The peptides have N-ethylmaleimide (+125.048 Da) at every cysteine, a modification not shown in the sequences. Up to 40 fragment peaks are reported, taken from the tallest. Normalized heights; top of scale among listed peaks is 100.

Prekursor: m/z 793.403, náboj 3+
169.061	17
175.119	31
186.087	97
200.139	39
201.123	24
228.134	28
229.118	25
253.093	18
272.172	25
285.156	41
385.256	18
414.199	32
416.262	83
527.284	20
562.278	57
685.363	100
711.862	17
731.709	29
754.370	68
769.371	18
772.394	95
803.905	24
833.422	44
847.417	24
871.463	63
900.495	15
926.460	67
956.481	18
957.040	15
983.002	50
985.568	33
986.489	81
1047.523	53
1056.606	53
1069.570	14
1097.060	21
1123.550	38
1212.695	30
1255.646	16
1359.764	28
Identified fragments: 175.12 (y1 +R) | 416.26 (y4 +AGI) | 685.36 (y7 +PGD) | 772.39 (y8 +S) | 871.46 (y9 +V) | 986.49 (y10 +D) | 1123.55 (y11 +H) | 562.28 (y11^2+) | 711.86 (y13^2+ +LW) | 769.37 (y14^2+ +D) | 833.42 (y15^2+ +K) | 926.46 (y16^2+ +W) | 983.00 (y17^2+ +L) | 1047.52 (y18^2+ +E) | 1097.06 (y19^2+ +V) | 731.71 (y19^3+) | 186.09 (b2 +AN) | 285.16 (b3 +V) | 414.20 (b4 +E) | 527.28 (b5 +L) | 956.48 (b8 +WKD) | 1069.57 (b9 +L) | 1255.65 (b10 +W) | 754.37 (b12^2+ +HD) | 803.91 (b13^2+ +V) | 847.42 (b14^2+ +S) | 169.06 (b2-NH3) | 201.12 (int. VE-CO) | 229.12 (int. VE) | 253.09 (int. HD)
Likeliest peptide: ANVELWKDLWHDVSPGDAGIR
Certainty: 0.99
Mods: none; Intensity explained: 82%; Species: Drosophila melanogaster; Observed mass: 2377.187 Da

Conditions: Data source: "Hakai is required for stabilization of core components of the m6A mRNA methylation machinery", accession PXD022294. Species sampled: Drosophila melanogaster. Recorded for this sample: strain: S2R+; material: cells; genotype: control knockdown (lacZ dsRNA). For digestion, trypsin was used. Data were collected with HCD fragmentation on Q Exactive Plus.